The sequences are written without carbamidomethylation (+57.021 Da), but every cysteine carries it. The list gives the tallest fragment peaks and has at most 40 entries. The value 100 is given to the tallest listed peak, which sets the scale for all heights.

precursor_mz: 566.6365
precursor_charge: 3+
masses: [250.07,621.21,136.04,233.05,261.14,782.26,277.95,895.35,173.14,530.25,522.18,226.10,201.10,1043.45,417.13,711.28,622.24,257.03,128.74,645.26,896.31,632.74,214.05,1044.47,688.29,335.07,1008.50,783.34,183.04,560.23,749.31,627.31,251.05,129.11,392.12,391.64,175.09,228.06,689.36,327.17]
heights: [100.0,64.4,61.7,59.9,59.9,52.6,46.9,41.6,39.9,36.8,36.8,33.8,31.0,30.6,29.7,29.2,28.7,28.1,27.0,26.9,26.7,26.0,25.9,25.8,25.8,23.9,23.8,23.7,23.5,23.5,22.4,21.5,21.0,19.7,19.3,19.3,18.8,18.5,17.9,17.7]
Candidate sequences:
#1 NYGVGAQILHDLGVNK [99%]
Modified residues: none
Monoisotopic mass: 1696.8897 Da
Precursor error: -1.2 ppm
Cleavages seen: 9 of 15
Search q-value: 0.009
Species: Trichodesmium erythraeum
Precursor neutral mass: 1696.888 Da
Order taken from the database: N1-Y2, V4-Q7, G13-V14, N15-K16
Ion assignments: a2 at 250.07, immonium Y at 136.04, y2 at 261.14, y7 at 782.26, b2 at 277.95, y8 at 895.35, y5 at 530.25, y4 at 417.13, y14^2+ at 711.28, y6 at 645.26, y8 isotope at 896.31, b3 at 335.07, y9 at 1008.50, y7 isotope at 783.34, y6-H2O at 627.31, y7^2+ at 392.12

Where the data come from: Sample source (organism): Trichodesmium erythraeum IMS101. Sample conditions: strain: IMS101. Digestion protease: trypsin. Instrument = Orbitrap Fusion. Fragments were measured at unit resolution, so match them within 0.5 m/z.